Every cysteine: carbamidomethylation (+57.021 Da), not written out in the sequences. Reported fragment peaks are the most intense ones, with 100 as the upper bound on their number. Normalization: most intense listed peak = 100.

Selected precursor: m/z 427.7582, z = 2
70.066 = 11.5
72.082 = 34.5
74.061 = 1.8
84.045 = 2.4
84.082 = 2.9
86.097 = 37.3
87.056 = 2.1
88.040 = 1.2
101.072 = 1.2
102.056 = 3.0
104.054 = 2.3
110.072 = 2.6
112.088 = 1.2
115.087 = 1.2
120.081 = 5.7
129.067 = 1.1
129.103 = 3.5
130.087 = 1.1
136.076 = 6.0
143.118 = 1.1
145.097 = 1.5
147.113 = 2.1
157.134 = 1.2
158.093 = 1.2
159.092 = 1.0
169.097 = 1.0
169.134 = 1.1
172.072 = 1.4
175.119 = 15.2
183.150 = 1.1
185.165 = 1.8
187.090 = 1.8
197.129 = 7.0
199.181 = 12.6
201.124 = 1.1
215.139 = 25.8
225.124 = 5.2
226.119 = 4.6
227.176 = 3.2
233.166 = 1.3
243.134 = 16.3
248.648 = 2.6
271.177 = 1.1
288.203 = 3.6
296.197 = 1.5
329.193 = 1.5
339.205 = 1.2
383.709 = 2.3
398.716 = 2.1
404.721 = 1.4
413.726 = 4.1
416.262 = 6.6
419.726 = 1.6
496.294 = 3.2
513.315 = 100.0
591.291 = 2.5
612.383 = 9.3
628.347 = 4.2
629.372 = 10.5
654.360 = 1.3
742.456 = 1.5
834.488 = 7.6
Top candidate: ELVPQLR
Conf.: high, 95%
PTMs: none; Chemical formula: C38H67N11O11; Monoisotopic mass: 853.5022 Da; Error: -0.4 ppm; Explained intensity: 74%; Bonds covered: 5 of 6; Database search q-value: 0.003
Ion assignments:
- 175.119: y1 +R
- 288.203: y2 +L
- 416.262: y3 +Q
- 513.315: y4 +P
- 612.383: y5 +V
- 243.134: b2 +EL
- 158.093: y1-NH3
- 271.177: y2-NH3
- 496.294: y4-NH3
- 248.648: y4-NH3^2
- 225.124: b2-H2O
- 102.056: a1
- 215.139: a2
- 169.134: internal VP-CO
- 197.129: internal VP
- 226.119: internal PQ
- 339.205: internal PQL
- 70.066: immonium P
- 72.082: immonium V
- 84.045: immonium E-H2O
- 86.097: immonium L/I
- 101.072: immonium Q
- 112.088: immonium R-NH3

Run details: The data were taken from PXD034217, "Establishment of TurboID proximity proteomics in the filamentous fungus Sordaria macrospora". In terms of species, the sample is from Sordaria macrospora. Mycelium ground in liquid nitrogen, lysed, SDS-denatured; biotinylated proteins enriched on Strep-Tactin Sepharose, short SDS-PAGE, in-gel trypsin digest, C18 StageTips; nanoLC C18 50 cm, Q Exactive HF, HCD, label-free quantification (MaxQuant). Experimental condition: material: mycelium; medium: Sordaria Westergaard's medium with 50 nM biotin and 40 mg/L arginine; time: 4 days growth; treatment: biotin boost 10 µM, 30 min; extract: biotin affinity purification (Strep-Tactin). Protease used: trypsin. Instrument = Q Exactive HF. Charge deconvolution was applied to those fragments whose charge was readable.